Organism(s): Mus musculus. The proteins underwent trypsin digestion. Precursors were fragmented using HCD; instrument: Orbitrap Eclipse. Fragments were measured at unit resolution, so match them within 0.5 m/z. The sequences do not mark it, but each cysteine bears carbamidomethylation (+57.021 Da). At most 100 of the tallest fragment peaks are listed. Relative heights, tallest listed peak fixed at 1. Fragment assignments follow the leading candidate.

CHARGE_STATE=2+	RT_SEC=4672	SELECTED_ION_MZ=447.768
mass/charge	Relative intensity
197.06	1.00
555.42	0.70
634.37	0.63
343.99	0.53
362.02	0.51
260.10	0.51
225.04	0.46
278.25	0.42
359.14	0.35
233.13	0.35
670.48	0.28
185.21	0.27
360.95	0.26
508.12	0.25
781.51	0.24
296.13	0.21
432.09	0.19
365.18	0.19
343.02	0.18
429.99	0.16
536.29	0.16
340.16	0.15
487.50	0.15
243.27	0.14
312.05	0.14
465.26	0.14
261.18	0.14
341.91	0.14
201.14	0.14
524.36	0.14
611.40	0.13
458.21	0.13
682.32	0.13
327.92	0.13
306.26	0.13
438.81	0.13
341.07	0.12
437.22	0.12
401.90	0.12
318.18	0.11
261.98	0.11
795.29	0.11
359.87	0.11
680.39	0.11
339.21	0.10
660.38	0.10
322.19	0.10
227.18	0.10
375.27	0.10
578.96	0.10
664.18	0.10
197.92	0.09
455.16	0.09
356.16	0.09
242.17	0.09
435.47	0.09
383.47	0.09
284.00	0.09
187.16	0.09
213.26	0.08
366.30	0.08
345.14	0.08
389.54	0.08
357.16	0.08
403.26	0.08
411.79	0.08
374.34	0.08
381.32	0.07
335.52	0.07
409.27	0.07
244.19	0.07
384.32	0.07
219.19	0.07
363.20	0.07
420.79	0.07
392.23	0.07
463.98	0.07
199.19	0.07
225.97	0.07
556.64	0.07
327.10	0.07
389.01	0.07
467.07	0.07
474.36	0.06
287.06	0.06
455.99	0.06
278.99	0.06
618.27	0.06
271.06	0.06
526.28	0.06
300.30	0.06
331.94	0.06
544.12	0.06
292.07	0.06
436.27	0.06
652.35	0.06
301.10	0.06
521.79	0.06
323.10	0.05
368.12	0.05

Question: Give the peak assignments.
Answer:
- 197.06: a2
- 225.04: b2
- 242.17: y2-H2O
- 260.10: y2
- 278.25: y5 2+
- 312.05: a3
- 322.19: b3-H2O
- 340.16: b3
- 359.14: y3
- 437.22: b4
- 438.81: p-H2O 2+
- 458.21: y4
- 536.29: b5
- 555.42: y5
- 618.27: b6-NH3
- 652.35: y6-H2O
- 670.48: y6

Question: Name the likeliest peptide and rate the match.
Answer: (pyro)-QIDPVVLK (confidence 0.99)